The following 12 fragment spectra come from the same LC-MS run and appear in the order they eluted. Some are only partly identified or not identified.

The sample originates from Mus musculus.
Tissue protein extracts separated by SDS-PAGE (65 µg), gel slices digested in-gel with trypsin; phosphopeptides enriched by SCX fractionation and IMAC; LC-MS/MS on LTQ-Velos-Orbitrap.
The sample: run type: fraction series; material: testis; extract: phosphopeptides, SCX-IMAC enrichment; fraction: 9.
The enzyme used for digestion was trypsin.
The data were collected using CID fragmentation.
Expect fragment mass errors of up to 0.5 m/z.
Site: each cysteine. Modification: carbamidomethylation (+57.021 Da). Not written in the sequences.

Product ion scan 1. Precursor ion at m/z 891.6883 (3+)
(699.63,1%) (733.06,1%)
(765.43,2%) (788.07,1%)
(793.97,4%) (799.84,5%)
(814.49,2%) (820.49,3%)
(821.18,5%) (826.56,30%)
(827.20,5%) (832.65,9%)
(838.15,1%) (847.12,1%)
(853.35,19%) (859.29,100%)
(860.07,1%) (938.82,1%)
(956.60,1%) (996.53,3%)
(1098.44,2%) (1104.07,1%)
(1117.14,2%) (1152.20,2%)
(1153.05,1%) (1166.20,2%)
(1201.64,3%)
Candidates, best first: no reliable match

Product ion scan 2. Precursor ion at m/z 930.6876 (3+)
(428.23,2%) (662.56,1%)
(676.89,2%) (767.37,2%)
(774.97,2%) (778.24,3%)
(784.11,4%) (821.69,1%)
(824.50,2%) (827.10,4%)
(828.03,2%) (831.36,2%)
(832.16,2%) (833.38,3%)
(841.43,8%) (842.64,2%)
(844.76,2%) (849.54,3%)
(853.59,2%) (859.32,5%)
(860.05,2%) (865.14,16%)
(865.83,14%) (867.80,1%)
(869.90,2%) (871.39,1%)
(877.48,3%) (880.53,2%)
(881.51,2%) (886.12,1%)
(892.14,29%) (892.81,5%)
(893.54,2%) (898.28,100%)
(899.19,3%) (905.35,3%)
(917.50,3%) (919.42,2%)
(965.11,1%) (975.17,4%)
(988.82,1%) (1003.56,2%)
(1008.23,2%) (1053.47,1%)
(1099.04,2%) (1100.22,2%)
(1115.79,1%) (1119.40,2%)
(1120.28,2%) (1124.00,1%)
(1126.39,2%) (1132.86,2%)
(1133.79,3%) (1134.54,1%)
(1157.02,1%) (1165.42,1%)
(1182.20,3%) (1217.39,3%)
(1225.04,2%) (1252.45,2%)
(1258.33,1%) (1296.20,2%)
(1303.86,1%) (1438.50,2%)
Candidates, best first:
  LS[Phospho]KSGS[Phospho]EDEMKDADES[Phospho]PGSGDAPLK (50%)
  LSKS[Phospho]GS[Phospho]EDEMKDADES[Phospho]PGSGDAPLK (25%)
  LS[Phospho]KS[Phospho]GSEDEMKDADES[Phospho]PGSGDAPLK (10%)
  LS[Phospho]KSGS[Phospho]EDEMKDADESPGS[Phospho]GDAPLK (5%)
Labelled peaks for the first candidate:
- 428.23: y4
- 778.24: b14-H3PO4++
- 784.11: y15++
- 841.43: y9
- 865.14: y17-H3PO4++
- 892.14: b15++
- 898.28: parent-H3PO4+++
- 1008.23: y10
- 1252.45: y12
- 1438.50: y14

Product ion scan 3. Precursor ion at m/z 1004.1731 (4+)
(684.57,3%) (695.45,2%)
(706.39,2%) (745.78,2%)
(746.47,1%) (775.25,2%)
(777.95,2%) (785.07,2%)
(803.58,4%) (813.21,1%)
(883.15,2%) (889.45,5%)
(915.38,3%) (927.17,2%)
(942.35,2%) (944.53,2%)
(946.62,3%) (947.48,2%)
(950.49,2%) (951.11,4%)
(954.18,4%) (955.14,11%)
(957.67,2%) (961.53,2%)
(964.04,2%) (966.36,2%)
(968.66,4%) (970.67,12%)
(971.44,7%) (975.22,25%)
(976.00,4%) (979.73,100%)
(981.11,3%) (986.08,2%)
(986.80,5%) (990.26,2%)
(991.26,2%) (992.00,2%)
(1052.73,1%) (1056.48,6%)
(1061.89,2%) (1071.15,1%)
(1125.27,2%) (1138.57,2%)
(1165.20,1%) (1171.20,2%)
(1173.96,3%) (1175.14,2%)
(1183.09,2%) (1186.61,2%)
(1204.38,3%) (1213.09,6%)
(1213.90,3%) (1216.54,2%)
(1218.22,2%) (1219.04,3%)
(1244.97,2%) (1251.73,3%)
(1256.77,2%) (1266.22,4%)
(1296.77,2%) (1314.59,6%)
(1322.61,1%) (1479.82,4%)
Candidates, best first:
  LPSSTDKEVVDTLS[Phospho]NGS[Phospho]ETDGDDTPRDISDMTPDSR selected as M+1 (35%)
  LPSSTDKEVVDT[Phospho]LSNGS[Phospho]ETDGDDTPRDISDMTPDSR selected as M+1 (10%)
  LPS[Phospho]STDKEVVDTLSNGS[Phospho]ETDGDDTPRDISDMTPDSR selected as M+1 (5%)
  LPSS[Phospho]TDKEVVDTLSNGS[Phospho]ETDGDDTPRDISDMTPDSR selected as M+1 (5%)
Labelled peaks for the first candidate:
- 706.39: y6
- 957.67: b9
- 979.73: parent-H3PO4++++
- 1056.48: b10
- 1061.89: y19++
- 1173.96: y21++
- 1314.59: y23++

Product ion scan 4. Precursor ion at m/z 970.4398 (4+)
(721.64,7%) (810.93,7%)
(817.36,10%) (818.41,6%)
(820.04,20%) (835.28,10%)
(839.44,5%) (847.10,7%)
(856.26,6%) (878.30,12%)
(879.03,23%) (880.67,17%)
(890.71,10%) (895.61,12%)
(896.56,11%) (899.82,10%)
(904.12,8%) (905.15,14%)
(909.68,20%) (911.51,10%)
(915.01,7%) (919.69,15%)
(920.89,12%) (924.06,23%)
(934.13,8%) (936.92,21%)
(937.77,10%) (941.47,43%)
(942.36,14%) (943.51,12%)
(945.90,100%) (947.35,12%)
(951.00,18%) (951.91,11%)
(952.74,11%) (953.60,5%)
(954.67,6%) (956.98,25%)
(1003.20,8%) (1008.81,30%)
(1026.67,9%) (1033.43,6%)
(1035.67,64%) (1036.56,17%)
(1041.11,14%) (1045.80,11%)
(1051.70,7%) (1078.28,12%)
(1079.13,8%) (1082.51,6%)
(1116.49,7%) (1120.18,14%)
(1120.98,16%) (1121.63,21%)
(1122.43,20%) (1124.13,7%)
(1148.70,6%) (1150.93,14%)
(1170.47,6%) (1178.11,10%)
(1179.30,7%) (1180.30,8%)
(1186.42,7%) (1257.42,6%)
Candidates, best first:
  ADGPS[Phospho]SLEDSLSRQDGLEGQSQVALSHSEALEAEER selected as M+1 (40%)
  ADGPSS[Phospho]LEDSLSRQDGLEGQSQVALSHSEALEAEER selected as M+1 (40%)
  ADGPSSLEDSLS[Phospho]RQDGLEGQSQVALSHSEALEAEER selected as M+1 (10%)
  ADGPSSLEDS[Phospho]LSRQDGLEGQSQVALSHSEALEAEER selected as M+1 (5%)
Labelled peaks for the first candidate:
- 817.36: y7
- 818.41: y7 isotope
- 820.04: b15++
- 905.15: b17++
- 941.47: b10-H3PO4
- 942.36: b10-H3PO4 isotope
- 945.90: parent-H3PO4++++
- 1033.43: y9
- 1035.67: y19++
- 1178.11: y22++
- 1257.42: y11

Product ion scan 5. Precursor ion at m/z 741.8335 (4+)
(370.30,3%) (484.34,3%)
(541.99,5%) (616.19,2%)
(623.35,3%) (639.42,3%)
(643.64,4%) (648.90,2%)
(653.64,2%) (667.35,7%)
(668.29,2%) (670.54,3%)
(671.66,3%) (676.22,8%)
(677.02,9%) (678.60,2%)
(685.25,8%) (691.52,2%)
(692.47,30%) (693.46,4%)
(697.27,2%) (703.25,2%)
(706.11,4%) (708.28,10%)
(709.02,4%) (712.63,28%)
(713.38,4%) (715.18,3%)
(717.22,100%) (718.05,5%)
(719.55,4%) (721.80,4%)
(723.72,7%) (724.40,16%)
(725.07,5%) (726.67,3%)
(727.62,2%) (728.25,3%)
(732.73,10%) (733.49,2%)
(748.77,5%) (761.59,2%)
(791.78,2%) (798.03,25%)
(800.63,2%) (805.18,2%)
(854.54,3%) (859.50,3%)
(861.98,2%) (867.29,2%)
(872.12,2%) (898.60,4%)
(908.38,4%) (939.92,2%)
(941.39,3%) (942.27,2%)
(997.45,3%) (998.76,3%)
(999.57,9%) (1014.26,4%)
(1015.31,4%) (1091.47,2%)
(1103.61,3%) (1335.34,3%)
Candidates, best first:
  THLSLATNEDSSLLGKDS[Phospho]PPT[Phospho]PTMYK selected as M+1 (50%)
  THLSLATNEDS[Phospho]SLLGKDS[Phospho]PPTPTMYK selected as M+1 (10%)
  THLSLATNEDSSLLGKDS[Phospho]PPTPT[Phospho]MYK selected as M+1 (10%)
  THLSLATNEDSS[Phospho]LLGKDS[Phospho]PPTPTMYK selected as M+1 (5%)
Labelled peaks for the first candidate:
- 623.35: b6
- 685.25: b13++
- 692.47: y12-H3PO4++
- 712.63: y11++
- 717.22: parent-H3PO4++++
- 724.40: b7
- 732.73: b14-H2O++
- 748.77: y13-H3PO4++
- 798.03: y13++
- 941.39: y16++
- 998.76: y17++

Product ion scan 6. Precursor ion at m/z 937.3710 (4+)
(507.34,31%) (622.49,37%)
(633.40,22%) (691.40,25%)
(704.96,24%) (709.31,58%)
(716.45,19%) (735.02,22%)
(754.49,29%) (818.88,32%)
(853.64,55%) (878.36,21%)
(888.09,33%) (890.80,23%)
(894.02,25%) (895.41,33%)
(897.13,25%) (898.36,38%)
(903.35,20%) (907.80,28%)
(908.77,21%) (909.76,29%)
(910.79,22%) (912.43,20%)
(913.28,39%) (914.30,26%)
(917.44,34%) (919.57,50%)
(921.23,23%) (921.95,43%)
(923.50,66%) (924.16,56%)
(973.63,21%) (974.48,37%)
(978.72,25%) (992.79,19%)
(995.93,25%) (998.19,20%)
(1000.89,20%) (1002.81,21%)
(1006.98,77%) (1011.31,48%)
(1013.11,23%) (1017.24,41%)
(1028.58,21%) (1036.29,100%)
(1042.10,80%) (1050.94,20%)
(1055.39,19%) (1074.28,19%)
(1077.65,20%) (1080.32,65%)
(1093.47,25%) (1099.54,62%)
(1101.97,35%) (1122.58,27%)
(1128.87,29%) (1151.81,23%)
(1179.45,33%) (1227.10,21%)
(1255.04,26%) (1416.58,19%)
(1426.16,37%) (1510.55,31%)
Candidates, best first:
  KRSS[Phospho]S[Phospho]EDDDLDVESDFDDASINSYSVSDGSTSR selected as M+1 (25%)
  KRS[Phospho]S[Phospho]SEDDDLDVESDFDDASINSYSVSDGSTSR selected as M+1 (25%)
  KRS[Phospho]SS[Phospho]EDDDLDVESDFDDASINSYSVSDGSTSR selected as M+1 (20%)
  KRSSSEDDDLDVESDFDDAS[Phospho]INS[Phospho]YSVSDGSTSR selected as M+1 (5%)
Labelled peaks for the first candidate:
- 507.34: y5
- 622.49: y6
- 704.96: b11++
- 709.31: y7
- 754.49: b12++
- 818.88: b13++
- 878.36: y9-NH3
- 895.41: y9
- 1042.10: b27+++ or b17-H2O++
- 1050.94: b17++
- 1055.39: y20++
- 1099.54: b29+++ or b18-H2O++
- 1227.10: y23++
- 1426.16: b24++

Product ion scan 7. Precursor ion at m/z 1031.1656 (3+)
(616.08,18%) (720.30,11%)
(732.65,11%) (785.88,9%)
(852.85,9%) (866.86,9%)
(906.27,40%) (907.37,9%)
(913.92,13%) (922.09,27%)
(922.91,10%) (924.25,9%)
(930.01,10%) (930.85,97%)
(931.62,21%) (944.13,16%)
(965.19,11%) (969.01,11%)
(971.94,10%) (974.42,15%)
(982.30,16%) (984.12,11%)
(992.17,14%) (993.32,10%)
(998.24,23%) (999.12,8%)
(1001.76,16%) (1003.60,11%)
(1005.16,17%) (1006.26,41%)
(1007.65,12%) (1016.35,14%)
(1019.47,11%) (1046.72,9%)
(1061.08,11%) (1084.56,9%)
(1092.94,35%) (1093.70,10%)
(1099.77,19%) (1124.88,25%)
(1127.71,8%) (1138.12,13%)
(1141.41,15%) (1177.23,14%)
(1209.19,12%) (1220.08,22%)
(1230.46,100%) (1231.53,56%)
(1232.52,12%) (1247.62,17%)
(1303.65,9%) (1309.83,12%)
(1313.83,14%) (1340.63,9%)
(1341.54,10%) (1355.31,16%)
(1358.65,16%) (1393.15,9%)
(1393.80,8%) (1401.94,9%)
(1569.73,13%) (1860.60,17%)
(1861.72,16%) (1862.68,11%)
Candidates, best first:
  ISEGHQPPQSFFVDYQPQVSVDSASAAAK selected as M+1 (90%)
Labelled peaks:
- 720.30: y8
- 866.86: b15++
- 906.27: y10
- 907.37: y10 isotope
- 930.85: b16++
- 974.42: b9
- 1005.16: y11
- 1006.26: y19-H2O++
- 1092.94: b19++
- 1220.08: y23++
- 1230.46: y13
- 1231.53: y13 isotope
- 1355.31: b12
- 1358.65: y14
- 1401.94: b26++
- 1569.73: b14
- 1860.60: b16
- 1861.72: b16 isotope

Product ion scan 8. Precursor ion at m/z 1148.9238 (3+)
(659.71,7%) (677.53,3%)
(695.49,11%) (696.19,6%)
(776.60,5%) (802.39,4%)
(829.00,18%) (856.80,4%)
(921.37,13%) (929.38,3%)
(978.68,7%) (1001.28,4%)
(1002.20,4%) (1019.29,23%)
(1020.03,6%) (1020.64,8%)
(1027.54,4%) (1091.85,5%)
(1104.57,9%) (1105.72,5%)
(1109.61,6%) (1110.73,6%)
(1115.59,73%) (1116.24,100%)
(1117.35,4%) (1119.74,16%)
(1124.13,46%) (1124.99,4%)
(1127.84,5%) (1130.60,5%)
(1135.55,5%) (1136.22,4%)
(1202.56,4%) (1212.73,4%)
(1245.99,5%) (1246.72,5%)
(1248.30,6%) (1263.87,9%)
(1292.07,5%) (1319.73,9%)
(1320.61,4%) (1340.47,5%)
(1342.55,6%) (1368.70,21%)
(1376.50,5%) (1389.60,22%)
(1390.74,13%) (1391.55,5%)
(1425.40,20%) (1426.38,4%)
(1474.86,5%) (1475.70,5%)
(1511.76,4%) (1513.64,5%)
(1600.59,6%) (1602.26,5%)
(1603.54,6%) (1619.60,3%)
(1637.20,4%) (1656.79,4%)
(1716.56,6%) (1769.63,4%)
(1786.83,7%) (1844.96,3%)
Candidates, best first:
  VGGPLAVLGPSRS[Phospho]SEDLAGPLPSSVPSSTTSSKPK selected as M+2 (35%)
  VGGPLAVLGPSRSS[Phospho]EDLAGPLPSSVPSSTTSSKPK selected as M+2 (30%)
  VGGPLAVLGPS[Phospho]RSSEDLAGPLPSSVPSSTTSSKPK selected as M+2 (25%)
Labelled peaks for the first candidate:
- 695.49: b15-H3PO4++ or y14++
- 829.00: y17++
- 921.37: y19++
- 1019.29: y10
- 1104.57: b12
- 1105.72: b12 isotope
- 1115.59: parent-H3PO4+++
- 1119.74: b23++
- 1248.30: y24++
- 1319.73: y27-H3PO4++
- 1368.70: y27++
- 1425.40: y28++
- 1474.86: y29++
- 1656.79: y17
- 1786.83: b18

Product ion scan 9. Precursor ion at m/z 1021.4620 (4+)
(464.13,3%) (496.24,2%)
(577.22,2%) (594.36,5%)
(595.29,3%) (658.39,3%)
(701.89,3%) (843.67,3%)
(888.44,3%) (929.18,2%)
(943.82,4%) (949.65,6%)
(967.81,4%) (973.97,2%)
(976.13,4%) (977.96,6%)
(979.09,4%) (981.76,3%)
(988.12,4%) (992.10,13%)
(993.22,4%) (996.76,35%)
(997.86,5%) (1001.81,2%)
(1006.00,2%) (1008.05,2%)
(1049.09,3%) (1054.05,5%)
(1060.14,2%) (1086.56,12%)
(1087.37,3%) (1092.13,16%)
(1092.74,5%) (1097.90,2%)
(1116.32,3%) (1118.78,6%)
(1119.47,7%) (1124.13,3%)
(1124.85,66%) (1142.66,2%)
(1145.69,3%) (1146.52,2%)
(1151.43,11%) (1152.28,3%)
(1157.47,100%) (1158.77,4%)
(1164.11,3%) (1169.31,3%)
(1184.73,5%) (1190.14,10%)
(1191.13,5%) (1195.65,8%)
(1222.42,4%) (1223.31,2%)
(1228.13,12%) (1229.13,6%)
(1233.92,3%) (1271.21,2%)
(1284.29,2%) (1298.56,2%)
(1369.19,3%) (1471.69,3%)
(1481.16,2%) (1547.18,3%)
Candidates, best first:
  ATLLNVPDLSDS[Phospho]IHS[Phospho]ANASERDDISEIQSLASDHSGR selected as M+2 (10%)
  ATLLNVPDLS[Phospho]DS[Phospho]IHSANASERDDISEIQSLASDHSGR selected as M+2 (5%)
  ATLLNVPDLSDS[Phospho]IHSANAS[Phospho]ERDDISEIQSLASDHSGR selected as M+2 (5%)
  ATLLNVPDLSDSIHS[Phospho]ANAS[Phospho]ERDDISEIQSLASDHSGR selected as M+2 (5%)
Labelled peaks for the first candidate:
- 496.24: b5-NH3
- 594.36: b6-H2O
- 658.39: y6
- 996.76: parent-H3PO4++++
- 1008.05: y18++
- 1086.56: y29+++
- 1092.13: y30-H3PO4+++
- 1124.85: y30+++ or y31-H3PO4+++
- 1151.43: y31-H2O+++
- 1157.47: y31+++
- 1190.14: y32+++
- 1195.65: y33-H3PO4+++
- 1228.13: y33+++
- 1471.69: y26++

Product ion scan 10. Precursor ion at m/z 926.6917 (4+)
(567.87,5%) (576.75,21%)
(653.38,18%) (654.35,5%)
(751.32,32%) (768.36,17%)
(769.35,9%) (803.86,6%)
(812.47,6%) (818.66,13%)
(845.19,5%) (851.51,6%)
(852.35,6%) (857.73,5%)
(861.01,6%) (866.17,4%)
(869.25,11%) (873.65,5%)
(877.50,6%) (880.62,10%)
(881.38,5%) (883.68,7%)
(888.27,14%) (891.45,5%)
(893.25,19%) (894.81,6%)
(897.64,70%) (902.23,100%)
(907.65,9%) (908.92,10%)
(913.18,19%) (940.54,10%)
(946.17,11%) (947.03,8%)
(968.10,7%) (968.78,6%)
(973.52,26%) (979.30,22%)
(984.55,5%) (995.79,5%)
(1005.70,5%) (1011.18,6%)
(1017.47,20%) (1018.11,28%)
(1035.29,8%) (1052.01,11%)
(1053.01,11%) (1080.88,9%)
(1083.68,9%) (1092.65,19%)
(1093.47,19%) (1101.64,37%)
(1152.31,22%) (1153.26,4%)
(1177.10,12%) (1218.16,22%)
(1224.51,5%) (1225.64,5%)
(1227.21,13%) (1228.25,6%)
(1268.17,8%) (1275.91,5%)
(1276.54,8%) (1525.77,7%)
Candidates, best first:
  ES[Phospho]QLAHIKDEPPPLSPAPLTPAT[Phospho]PSSLDPFFSR selected as M+1 (25%)
  ESQLAHIKDEPPPLS[Phospho]PAPLTPAT[Phospho]PSSLDPFFSR selected as M+1 (20%)
  ES[Phospho]QLAHIKDEPPPLSPAPLT[Phospho]PATPSSLDPFFSR selected as M+1 (15%)
  ES[Phospho]QLAHIKDEPPPLS[Phospho]PAPLTPATPSSLDPFFSR selected as M+1 (10%)
Labelled peaks for the first candidate:
- 576.75: y10++
- 653.38: y5
- 654.35: y5 isotope
- 751.32: y13++ or y6-NH3
- 768.36: y6
- 769.35: y6 isotope
- 818.66: b14++ or b23-H3PO4+++
- 902.23: parent-H3PO4++++
- 946.17: b17++
- 979.30: b27+++
- 1017.47: b29-H3PO4+++ or b28+++
- 1092.65: b20-H2O++
- 1101.64: b20++
- 1227.21: b23-H3PO4++

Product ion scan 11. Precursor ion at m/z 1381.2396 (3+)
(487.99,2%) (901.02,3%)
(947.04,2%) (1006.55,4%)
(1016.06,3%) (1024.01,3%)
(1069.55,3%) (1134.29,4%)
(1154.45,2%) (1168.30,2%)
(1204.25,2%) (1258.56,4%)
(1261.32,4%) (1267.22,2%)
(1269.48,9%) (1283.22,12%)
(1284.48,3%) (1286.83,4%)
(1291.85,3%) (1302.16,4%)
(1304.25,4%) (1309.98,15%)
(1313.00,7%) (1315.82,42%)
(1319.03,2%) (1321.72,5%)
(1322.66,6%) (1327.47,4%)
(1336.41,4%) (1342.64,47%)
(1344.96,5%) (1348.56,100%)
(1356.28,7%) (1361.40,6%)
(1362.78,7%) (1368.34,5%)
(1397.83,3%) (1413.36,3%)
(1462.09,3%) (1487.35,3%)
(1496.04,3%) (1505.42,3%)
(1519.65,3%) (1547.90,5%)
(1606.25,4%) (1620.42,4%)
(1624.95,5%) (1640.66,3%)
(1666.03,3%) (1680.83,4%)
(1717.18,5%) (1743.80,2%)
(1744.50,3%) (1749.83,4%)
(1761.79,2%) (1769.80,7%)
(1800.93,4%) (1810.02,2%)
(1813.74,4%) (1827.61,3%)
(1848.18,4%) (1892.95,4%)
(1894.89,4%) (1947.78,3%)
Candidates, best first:
  NAS[Phospho]TSFQELEDKKELS[Phospho]EES[Phospho]EDEELQLEEFPMLK (20%)
  NAS[Phospho]TS[Phospho]FQELEDKKELS[Phospho]EESEDEELQLEEFPMLK (15%)
  NASTS[Phospho]FQELEDKKELS[Phospho]EES[Phospho]EDEELQLEEFPMLK (10%)
  NAS[Phospho]TS[Phospho]FQELEDKKELSEES[Phospho]EDEELQLEEFPMLK (10%)
Labelled peaks for the first candidate:
- 901.02: b15++
- 1006.55: y8
- 1283.22: y20-H2O++
- 1284.48: b11-H2O
- 1309.98: b21-H2O++
- 1319.03: b21++
- 1348.56: parent-H3PO4+++
- 1519.65: b25-H3PO4++
- 1640.66: b27-H3PO4++
- 1749.83: y14
- 1800.93: b15
- 1892.95: b31-H3PO4++

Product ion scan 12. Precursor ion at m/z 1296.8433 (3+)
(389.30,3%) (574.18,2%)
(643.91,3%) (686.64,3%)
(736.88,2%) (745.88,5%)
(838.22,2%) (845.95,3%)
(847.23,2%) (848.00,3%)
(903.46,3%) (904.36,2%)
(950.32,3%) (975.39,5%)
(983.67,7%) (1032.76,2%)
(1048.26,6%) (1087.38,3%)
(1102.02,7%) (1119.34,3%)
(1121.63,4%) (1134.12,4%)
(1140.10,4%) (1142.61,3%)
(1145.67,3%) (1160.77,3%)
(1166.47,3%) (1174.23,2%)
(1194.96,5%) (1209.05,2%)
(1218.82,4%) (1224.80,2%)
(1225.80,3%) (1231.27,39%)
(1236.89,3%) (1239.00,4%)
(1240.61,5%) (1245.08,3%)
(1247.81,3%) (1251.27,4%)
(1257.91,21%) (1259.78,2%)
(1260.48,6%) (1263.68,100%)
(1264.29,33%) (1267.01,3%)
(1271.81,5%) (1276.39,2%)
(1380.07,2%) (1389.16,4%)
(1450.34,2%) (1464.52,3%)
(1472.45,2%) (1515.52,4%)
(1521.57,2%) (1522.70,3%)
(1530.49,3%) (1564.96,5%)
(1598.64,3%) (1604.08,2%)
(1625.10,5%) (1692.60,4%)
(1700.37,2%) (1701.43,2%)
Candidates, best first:
  SWDS[Phospho]WSDS[Phospho]EEEFFECLSDTEDLKGNGQESGKK selected as M+2 (30%)
  SWDS[Phospho]WS[Phospho]DSEEEFFECLSDTEDLKGNGQESGKK selected as M+2 (20%)
  SWDSWS[Phospho]DS[Phospho]EEEFFECLSDTEDLKGNGQESGKK selected as M+2 (15%)
  S[Phospho]WDSWSDS[Phospho]EEEFFECLSDTEDLKGNGQESGKK selected as M+2 (15%)
Labelled peaks for the first candidate:
- 745.88: y14++
- 903.46: y17++
- 983.67: y18++
- 1121.63: y20++
- 1145.67: y11
- 1194.96: y21++
- 1259.78: y22++
- 1260.48: y12
- 1263.68: parent-H3PO4+++